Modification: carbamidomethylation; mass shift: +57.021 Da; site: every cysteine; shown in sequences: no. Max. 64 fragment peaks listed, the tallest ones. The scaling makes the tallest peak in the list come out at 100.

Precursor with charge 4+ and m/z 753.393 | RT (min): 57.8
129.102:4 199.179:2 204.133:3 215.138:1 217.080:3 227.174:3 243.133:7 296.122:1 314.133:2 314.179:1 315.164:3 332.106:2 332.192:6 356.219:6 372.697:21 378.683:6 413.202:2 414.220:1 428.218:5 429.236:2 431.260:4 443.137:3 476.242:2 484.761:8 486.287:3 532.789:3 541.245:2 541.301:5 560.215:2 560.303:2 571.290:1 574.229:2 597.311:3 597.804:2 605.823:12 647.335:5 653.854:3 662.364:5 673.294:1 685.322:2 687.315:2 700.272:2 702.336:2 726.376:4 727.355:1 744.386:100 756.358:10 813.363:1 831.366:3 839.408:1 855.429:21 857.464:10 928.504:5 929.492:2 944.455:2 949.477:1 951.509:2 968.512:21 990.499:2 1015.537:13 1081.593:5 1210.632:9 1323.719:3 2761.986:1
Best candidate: KQENANAVLLELLEDTDVSAIPSEVQGK (99%)
Elemental formula: C129H216N34O48
Theoretical neutral mass: 3009.5506 Da
Intensity explained: 89%
Species: Homo sapiens
Annotation:
m/z 129.10: y1-H2O+
m/z 199.18: int. LL-CO
m/z 204.13: y2+
m/z 215.14: int. LE-CO
m/z 217.08: int. DT
m/z 227.17: int. LL
m/z 243.13: int. LE
m/z 296.12: int. PSE-H2O
m/z 314.13: int. PSE
m/z 314.18: y3-H2O+
m/z 315.16: y3-NH3+
m/z 332.11: int. DTD
m/z 332.19: y3+
m/z 356.22: int. LLE
m/z 372.70: y7++
m/z 378.68: b7++
m/z 413.20: int. PSEV
m/z 428.22: b8++
m/z 429.24: y8++
m/z 431.26: y4+
m/z 476.24: b9-NH3++
m/z 484.76: b9++
m/z 532.79: b10-NH3++
m/z 541.30: b10++
m/z 560.30: y5+
m/z 597.31: b11-NH3++
m/z 605.82: b11++
m/z 647.34: y6+
m/z 653.85: b12-NH3++
m/z 662.36: b12++
m/z 685.32: b6+
m/z 726.38: y7-H2O+
m/z 727.36: y7-NH3+
m/z 744.39: y7+
m/z 756.36: b7+
m/z 855.43: b8+
m/z 857.46: y8+
m/z 928.50: y9+
m/z 968.51: b9+
m/z 1015.54: y10+
m/z 1081.59: b10+
m/z 1210.63: b11+
m/z 1323.72: b12+

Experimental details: organism=Homo sapiens. The peptides result from digestion with trypsin. Fragmented by HCD.